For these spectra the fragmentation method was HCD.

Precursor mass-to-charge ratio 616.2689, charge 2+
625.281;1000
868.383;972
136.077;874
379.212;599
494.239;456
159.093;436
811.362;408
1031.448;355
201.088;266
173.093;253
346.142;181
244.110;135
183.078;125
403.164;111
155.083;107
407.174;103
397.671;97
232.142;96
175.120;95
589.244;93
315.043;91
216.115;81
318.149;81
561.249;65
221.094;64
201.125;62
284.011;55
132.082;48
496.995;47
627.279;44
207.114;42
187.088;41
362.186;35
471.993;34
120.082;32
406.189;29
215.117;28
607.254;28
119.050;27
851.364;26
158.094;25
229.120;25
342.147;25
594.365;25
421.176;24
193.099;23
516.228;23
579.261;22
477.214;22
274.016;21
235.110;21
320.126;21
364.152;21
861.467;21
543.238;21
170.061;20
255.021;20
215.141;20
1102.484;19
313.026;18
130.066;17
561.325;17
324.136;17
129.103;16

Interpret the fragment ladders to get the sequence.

The neutral mass calculated from the precursor m/z 616.2689 and charge 2+ is 1230.523 Da.

Reading from the C-terminal end, the y series starts at water plus a proton (19.018):
y1 175.120: +156.102 = R
y2 232.142: +57.022 = G
y3 379.212: +147.070 = F
y4 494.239: +115.027 = D
y5 625.281: +131.042 = M
y6 811.362: +186.081 = W
y7 868.383: +57.021 = G
y8 1031.448: +163.065 = Y
y9 1102.484: +71.036 = A
From: last y ion; to: whole peptide (MH+); difference: 129.05 = E

With a proton (1.007) as the starting point, the b ladder from the N-terminus reads:
b2 201.088: +200.081 = possibly A + E (order not shown)
b3 364.152: +163.064 = Y
b4 421.176: +57.024 = G
b5 607.254: +186.078 = W

Calculated mass 1230.513 Da; matched peptide EAYGWMDFGR.

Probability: 99%
Fragment annotation: 175.12 -> y1, 232.14 -> y2, 379.21 -> y3, 494.24 -> y4, 625.28 -> y5, 811.36 -> y6, 406.19 -> y6++, 868.38 -> y7, 1031.45 -> y8, 516.23 -> y8++, 1102.48 -> y9, 201.09 -> b2, 364.15 -> b3, 421.18 -> b4, 607.25 -> b5, 158.09 -> y1-NH3, 215.12 -> y2-NH3, 362.19 -> y3-NH3, 477.21 -> y4-NH3, 397.67 -> y6-NH3++, 851.36 -> y7-NH3, 543.24 -> y9-NH3++, 183.08 -> b2-H2O, 346.14 -> b3-H2O, 403.16 -> b4-H2O, 589.24 -> b5-H2O, 173.09 -> a2, 579.26 -> a5, 193.10 -> int. YG-CO, 207.11 -> int. AY-CO, 216.12 -> int. GW-CO, 221.09 -> int. YG, 235.11 -> int. AY, 244.11 -> int. GW, 320.13 -> int. DFG, 407.17 -> int. YGW, 120.08 -> immonium F, 136.08 -> immonium Y, 159.09 -> immonium W